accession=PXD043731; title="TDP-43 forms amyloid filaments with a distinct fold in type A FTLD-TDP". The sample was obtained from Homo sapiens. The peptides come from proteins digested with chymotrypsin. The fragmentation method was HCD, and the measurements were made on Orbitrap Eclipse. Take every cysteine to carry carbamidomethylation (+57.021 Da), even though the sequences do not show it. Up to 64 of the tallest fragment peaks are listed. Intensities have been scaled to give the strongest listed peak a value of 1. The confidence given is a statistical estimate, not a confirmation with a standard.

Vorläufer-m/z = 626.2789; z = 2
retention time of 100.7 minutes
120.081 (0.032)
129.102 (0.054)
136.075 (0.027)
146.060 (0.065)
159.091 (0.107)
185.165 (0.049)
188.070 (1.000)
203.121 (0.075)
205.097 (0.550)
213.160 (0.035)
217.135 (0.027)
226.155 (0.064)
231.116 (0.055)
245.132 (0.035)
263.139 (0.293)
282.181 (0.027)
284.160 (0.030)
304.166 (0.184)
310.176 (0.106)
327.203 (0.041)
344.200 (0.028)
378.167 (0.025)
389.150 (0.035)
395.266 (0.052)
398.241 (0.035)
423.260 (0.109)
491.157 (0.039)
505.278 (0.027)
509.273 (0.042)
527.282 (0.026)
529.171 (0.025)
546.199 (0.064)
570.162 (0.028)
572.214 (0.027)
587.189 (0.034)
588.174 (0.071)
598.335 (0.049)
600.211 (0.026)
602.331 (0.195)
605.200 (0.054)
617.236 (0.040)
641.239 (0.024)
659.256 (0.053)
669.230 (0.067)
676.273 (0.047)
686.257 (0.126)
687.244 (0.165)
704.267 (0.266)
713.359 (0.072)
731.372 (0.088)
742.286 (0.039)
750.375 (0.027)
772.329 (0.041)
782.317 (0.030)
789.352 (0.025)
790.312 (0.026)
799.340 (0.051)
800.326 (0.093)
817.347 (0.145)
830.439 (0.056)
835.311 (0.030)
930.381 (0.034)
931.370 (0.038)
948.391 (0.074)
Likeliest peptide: SAGCDNVIMVW
Confidence: high, 99%
Modified residues: only the fixed ones | Chemical formula: C53H82N14O17S2 | Theoretical neutral mass: 1250.5424 Da | Precursor error: +0.7 ppm | Intensity explained: 39% | Cleavages seen: 6 of 10 | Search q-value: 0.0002 | Protein match: Coronin-1A (CORO1A, P31146) | Residues: 149-159 | Species: Homo sapiens | Precursor neutral mass: 1250.543 Da | Residues the ladder does not order: S1-D5
Annotation:
120.081 (0.032) (unknown)
129.102 (0.054) (unknown)
136.075 (0.027) (unknown)
146.060 (0.065) (unknown)
159.091 (0.107) (immonium W)
185.165 (0.049) (unknown)
188.070 (1.000) (unknown)
203.121 (0.075) (unknown)
205.097 (0.550) (y1)
213.160 (0.035) (unknown)
217.135 (0.027) (unknown)
226.155 (0.064) (unknown)
231.116 (0.055) (unknown)
245.132 (0.035) (unknown)
263.139 (0.293) (unknown)
282.181 (0.027) (unknown)
284.160 (0.030) (unknown)
304.166 (0.184) (y2)
310.176 (0.106) (unknown)
327.203 (0.041) (int(NVI))
344.200 (0.028) (int(VIM))
378.167 (0.025) (unknown)
389.150 (0.035) (unknown)
395.266 (0.052) (unknown)
398.241 (0.035) (unknown)
423.260 (0.109) (unknown)
491.157 (0.039) (b5)
505.278 (0.027) (unknown)
509.273 (0.042) (unknown)
527.282 (0.026) (unknown)
529.171 (0.025) (unknown)
546.199 (0.064) (unknown)
570.162 (0.028) (unknown)
572.214 (0.027) (unknown)
587.189 (0.034) (b6-H2O)
588.174 (0.071) (b6-NH3)
598.335 (0.049) (unknown)
600.211 (0.026) (unknown)
602.331 (0.195) (unknown)
605.200 (0.054) (b6)
617.236 (0.040) (unknown)
641.239 (0.024) (unknown)
659.256 (0.053) (unknown)
669.230 (0.067) (unknown)
676.273 (0.047) (a7)
686.257 (0.126) (b7-H2O)
687.244 (0.165) (b7-NH3)
704.267 (0.266) (b7)
713.359 (0.072) (unknown)
731.372 (0.088) (unknown)
742.286 (0.039) (unknown)
750.375 (0.027) (unknown)
772.329 (0.041) (unknown)
782.317 (0.030) (unknown)
789.352 (0.025) (a8)
790.312 (0.026) (unknown)
799.340 (0.051) (b8-H2O)
800.326 (0.093) (b8-NH3)
817.347 (0.145) (b8)
830.439 (0.056) (unknown)
835.311 (0.030) (unknown)
930.381 (0.034) (b9-H2O)
931.370 (0.038) (b9-NH3)
948.391 (0.074) (b9)